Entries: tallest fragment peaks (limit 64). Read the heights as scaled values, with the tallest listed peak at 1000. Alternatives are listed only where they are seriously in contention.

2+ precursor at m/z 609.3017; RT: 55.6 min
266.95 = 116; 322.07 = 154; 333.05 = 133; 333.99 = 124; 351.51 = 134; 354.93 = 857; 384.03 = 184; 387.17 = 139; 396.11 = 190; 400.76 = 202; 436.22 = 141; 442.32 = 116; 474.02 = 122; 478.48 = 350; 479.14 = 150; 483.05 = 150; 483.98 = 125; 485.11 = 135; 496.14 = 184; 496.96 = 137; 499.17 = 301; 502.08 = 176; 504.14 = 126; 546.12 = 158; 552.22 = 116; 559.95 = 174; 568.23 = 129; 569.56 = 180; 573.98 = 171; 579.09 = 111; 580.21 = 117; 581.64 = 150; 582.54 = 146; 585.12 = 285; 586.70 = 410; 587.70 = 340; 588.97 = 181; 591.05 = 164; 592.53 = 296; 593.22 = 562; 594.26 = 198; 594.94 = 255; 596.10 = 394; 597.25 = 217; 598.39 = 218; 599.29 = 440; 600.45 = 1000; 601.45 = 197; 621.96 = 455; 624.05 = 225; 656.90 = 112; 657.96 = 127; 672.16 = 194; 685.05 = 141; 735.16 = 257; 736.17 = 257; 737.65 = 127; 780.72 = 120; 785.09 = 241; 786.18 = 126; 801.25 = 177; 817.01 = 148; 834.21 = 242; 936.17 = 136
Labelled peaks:
mz,ion
322.07,y2 +FR
621.96,y5 +NDA
735.16,y6 +L
834.21,y7 +V
499.17,y8++ +Y
384.03,b3 +GYY
483.05,b4 +V
596.10,b5 +L
600.45,parent-H2O++
Putative IDs:
* GYYVLNDAFR, almost certain, 99%
Formula: C57H80N14O16 | Theoretical neutral mass: 1216.5877 Da | Precursor error: +1.0 ppm | Share of listed intensity explained: 22% | Cleavages seen: 5 of 9 | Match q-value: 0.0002 | Order not shown by the fragments: G1-Y2, N6-A8, F9-R10

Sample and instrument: Digested with trypsin. Method used for fragmentation: CID. The fragment scans are low resolution (about ±0.5 m/z).